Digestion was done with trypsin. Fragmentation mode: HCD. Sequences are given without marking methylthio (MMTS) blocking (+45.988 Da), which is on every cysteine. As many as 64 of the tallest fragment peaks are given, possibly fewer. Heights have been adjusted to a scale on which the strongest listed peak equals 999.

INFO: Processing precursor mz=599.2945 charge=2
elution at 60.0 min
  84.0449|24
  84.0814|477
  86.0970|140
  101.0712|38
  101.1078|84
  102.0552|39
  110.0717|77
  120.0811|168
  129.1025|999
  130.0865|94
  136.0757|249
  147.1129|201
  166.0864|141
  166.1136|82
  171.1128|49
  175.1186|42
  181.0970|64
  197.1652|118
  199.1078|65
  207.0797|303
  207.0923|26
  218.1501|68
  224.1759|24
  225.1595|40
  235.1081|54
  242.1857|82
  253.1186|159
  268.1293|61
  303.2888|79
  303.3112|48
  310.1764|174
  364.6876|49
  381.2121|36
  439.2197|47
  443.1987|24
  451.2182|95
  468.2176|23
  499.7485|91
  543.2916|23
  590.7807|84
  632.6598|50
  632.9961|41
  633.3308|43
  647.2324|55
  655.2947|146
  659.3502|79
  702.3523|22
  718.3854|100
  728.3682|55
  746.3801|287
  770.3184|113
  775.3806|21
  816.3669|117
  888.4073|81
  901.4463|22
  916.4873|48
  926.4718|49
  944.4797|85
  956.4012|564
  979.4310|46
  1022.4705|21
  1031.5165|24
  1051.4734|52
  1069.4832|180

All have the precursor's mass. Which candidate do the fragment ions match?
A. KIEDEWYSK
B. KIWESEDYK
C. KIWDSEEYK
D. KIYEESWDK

C
Matching b and y ions: 5 for A, 8 for B, 11 for C and 6 for D.

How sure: 0.99
Ions assigned:
imm(E-18) 84.04
imm(K-17) 84.08
imm(L/I) 86.10
a1 101.11
imm(E) 102.06
y1-18 129.10
y1-17 130.09
imm(Y) 136.08
y1 147.11
b2-18 224.18
b2-17 225.16
b2 242.19
y2 310.18
y3 439.22
b4 543.29
p-17^2+ 590.78
y5 655.29
y6 770.32
b7 888.41
y7 956.40
b8 1051.47
y8 1069.48